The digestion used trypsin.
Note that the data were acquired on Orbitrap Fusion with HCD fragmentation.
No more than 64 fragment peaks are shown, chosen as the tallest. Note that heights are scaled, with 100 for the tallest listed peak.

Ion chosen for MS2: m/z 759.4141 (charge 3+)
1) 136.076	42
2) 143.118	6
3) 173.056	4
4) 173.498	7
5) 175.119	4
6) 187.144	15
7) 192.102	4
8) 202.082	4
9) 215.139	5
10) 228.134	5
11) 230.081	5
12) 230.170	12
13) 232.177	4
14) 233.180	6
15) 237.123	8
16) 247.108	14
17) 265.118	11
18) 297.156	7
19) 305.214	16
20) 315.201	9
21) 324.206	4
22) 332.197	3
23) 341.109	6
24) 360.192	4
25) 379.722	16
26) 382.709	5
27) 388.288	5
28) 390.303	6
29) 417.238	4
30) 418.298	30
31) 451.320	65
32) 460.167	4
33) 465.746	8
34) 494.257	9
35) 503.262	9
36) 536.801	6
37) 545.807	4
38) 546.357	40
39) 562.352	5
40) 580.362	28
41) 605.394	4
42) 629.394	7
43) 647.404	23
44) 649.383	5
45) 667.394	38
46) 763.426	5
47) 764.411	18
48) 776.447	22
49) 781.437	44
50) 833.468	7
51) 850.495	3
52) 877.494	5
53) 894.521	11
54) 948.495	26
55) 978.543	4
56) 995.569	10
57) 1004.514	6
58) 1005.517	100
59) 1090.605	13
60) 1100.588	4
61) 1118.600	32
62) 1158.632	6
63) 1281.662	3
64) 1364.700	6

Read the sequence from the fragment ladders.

With a charge of 3+, the precursor at m/z 759.4141 amounts to 2275.220 Da as a neutral molecule.

The y-ion series, read from the C-terminus, with a start of 19.018 (water plus a proton):
y1 451.320: +432.302 = K(+304.21)
y2 580.362: +129.042 = E
y3 667.394: +87.032 = S
y4 781.437: +114.043 = N
y5 894.521: +113.084 = L/I
y6 995.569: +101.048 = T
y7 1158.632: +163.063 = Y
From: last y ion; to: whole peptide (MH+); difference: 1117.60 = residues left unassigned

In the b series, reading runs from the N-terminus and begins at a proton (1.007):
b1 418.298: +417.291 = L/I with the terminal +304.21
b2 546.357: +128.059 = Q
b3 647.404: +101.047 = T
b4 776.447: +129.043 = E
b5 833.468: +57.021 = G
b6 948.495: +115.027 = D
b7 1005.517: +57.022 = G
b8 1118.600: +113.083 = L/I
b9 1281.662: +163.062 = Y

Peptide matched to the spectrum: (tmtpro)-LQTEGDGIYTLNSEK(tmtpro), computed mass 2275.219 Da. The mass differences alone cannot distinguish L from I.

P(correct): 0.99
Peak assignments: 136.08 (imm(Y)); 173.06 (int GD); 187.14 (int TL-CO); 202.08 (int NS); 215.14 (int TL); 228.13 (int LN); 237.12 (int YT-CO); 247.11 (int YT-H2O); 265.12 (int YT); 305.21 (whole tag); 382.71 (y4-NH3 2+); 390.30 (a1); 418.30 (b1); 451.32 (y1); 546.36 (b2); 562.35 (y2-H2O); 580.36 (y2); 629.39 (b3-H2O); 647.40 (b3); 649.38 (y3-H2O); 667.39 (y3); 763.43 (y4-H2O); 764.41 (y4-NH3); 776.45 (b4); 781.44 (y4); 833.47 (b5); 877.49 (y5-NH3); 894.52 (y5); 948.50 (b6); 978.54 (y6-NH3); 995.57 (y6); 1005.52 (b7); 1090.61 (a8); 1100.59 (b8-H2O); 1118.60 (b8); 1158.63 (y7); 1281.66 (b9); 1364.70 (b10-H2O)